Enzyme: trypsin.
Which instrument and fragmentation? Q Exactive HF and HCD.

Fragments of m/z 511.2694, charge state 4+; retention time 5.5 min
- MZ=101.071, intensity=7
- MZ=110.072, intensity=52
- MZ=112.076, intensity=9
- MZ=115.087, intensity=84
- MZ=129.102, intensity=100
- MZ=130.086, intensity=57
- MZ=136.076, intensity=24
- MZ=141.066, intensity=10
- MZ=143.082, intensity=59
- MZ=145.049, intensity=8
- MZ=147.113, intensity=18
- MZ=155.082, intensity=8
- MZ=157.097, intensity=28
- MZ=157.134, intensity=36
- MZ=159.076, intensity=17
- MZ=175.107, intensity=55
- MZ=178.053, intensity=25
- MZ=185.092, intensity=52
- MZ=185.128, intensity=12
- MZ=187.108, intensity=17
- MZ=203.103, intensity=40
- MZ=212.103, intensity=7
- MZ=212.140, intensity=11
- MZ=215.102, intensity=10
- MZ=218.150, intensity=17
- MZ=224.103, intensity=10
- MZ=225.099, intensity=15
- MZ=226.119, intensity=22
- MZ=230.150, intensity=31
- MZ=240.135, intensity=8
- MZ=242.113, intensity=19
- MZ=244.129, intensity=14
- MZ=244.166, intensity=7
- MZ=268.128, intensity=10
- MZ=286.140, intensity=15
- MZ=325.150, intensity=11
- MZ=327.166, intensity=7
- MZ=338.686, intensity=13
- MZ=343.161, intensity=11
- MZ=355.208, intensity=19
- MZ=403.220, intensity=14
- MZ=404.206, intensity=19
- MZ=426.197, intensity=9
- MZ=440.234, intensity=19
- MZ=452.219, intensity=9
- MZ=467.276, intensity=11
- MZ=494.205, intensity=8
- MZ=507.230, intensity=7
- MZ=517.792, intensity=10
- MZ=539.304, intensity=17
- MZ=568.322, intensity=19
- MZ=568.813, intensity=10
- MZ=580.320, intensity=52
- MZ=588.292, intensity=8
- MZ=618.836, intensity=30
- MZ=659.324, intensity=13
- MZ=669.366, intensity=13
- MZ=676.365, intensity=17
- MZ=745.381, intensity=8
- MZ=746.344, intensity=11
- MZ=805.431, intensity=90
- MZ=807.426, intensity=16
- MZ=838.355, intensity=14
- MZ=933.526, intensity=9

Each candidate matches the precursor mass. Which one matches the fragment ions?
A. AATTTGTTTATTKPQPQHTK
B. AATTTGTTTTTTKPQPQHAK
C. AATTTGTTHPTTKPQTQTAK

B. Totals of matched b and y ions: 5 for A, 12 for B and 7 for C.

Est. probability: 99%
Fragment matches:
129.102: y1-H2O
805.431: y7
115.087: a2
143.082: b2
130.086: y1-NH3
175.107: int. TT-CO
580.320: y5
185.092: int. TT-H2O
110.072: H immonium
203.103: int. TT
230.150: int. TK
618.836: y11++
226.119: b3-H2O
355.208: y3
147.113: y1
159.076: int. TG
218.150: y2
403.220: y7++
244.129: b3
669.366: y12++
659.324: b14-NH3++
212.140: int. TK-H2O
517.792: y9++
141.066: int. TG-H2O
933.526: y8
588.292: int. PQPQH
327.166: b4-H2O
101.071: Q immonium